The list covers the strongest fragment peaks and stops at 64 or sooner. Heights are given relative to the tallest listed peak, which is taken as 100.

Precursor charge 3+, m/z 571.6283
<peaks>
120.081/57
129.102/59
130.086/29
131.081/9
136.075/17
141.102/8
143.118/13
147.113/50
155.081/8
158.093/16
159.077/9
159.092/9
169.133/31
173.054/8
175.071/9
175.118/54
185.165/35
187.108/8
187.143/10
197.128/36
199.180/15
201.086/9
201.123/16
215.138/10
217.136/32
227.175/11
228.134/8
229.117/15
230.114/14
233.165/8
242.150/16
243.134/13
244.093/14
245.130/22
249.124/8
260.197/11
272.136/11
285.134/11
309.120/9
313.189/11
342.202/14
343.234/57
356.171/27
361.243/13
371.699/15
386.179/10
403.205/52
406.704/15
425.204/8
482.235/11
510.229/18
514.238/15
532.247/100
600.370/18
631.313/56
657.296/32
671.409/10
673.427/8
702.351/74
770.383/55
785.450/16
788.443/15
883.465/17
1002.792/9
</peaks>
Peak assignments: 175.118 (y1 +R), 403.205 (y3 +NN), 532.247 (y4 +E), 631.313 (y5 +V), 702.351 (y6 +A), 510.229 (b5), 657.296 (b6 +F), 770.383 (b7 +L), 883.465 (b8 +L), 158.093 (y1-NH3), 272.136 (y2-NH3), 386.179 (y3-NH3), 514.238 (y4-H2O), 406.704 (y7-H2O 2+), 175.071 (a2), 482.235 (a5), 199.180 (int(LL-CO)), 201.123 (int(VE-CO)), 227.175 (int(LL)), 229.117 (int(VE)), 242.150 (int(LQ)), 244.093 (int(EN)), 285.134 (int(HF)), 313.189 (int(LQA)), 356.171 (int(AHF)), 120.081 (immonium F)
Sequence: SDVAHFLLQAVENNR
Confidence in the match: high, 98%
Other possibilities: n/a
PTMs: none; Formula: C74H117N23O24; Bonds covered: 9 of 14; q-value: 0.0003; From protein: 3-beta hydroxysteroid dehydrogenase/isomerase family protein (BG04_113, A0A0B6A6T1); Taxon: Priestia megaterium; Observed mass: 1711.863 Da
Looks chimeric with: SATQLAELLNAGSLPVK/3 at m/z 571.33, with 147.113 (y1), 159.077 (b2), 343.234 (y3), 600.370 (y6), 671.409 (y7), 785.450 (y8)

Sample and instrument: The biological source of the sample is Priestia megaterium NBRC 15308 = ATCC 14581. Conditions of this sample: strain: NBRC 15308 (ATCC 14581). The digest was prepared with trypsin. These spectra were measured on Q Exactive.